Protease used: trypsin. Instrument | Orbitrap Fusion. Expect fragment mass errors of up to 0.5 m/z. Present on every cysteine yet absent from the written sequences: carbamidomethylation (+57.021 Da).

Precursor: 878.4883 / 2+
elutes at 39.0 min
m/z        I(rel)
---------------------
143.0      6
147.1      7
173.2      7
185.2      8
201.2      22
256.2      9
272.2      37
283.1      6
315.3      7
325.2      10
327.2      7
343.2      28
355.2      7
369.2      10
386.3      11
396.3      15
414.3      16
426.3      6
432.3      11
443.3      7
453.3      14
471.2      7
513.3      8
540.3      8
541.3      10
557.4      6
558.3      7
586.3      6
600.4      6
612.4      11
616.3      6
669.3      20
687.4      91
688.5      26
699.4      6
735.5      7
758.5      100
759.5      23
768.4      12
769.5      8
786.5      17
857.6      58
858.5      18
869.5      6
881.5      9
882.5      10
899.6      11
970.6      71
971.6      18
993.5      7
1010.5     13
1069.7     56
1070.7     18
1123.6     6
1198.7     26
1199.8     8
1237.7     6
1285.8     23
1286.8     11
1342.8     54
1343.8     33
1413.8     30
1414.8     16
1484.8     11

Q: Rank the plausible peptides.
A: {"SLAAAGSEVLVAPSAWVK": 0.99}

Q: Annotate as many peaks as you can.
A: 758.5 (y7); 687.4 (y6 or b8); 970.6 (y9); 857.6 (y8); 1069.7 (y10); 1342.8 (y13); 272.2 (b3); 1343.8 (y13 isotope); 1413.8 (y14); 343.2 (b4); 1198.7 (y11); 1285.8 (y12); 759.5 (y7 isotope); 201.2 (b2); 669.3 (b8-H2O); 858.5 (y8 isotope); 971.6 (y9 isotope); 1070.7 (y10 isotope); 786.5 (b9); 414.3 (b5); 1414.8 (y14 isotope); 396.3 (b5-H2O); 453.3 (b6-H2O); 768.4 (b9-H2O); 1484.8 (y15); 899.6 (b10); 386.3 (a5); 1286.8 (y12 isotope); 432.3 (y3); 541.3 (b7-NH3); 325.2 (b4-H2O); 881.5 (b10-H2O); 1199.8 (y11 isotope); 540.3 (b7-H2O); 769.5 (b9-H2O isotope); 173.2 (a2); 558.3 (b7); 471.2 (b6); 147.1 (y1); 443.3 (a6); 315.3 (a4); 869.5 (prec-H2O 2+)

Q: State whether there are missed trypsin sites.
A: No site was missed.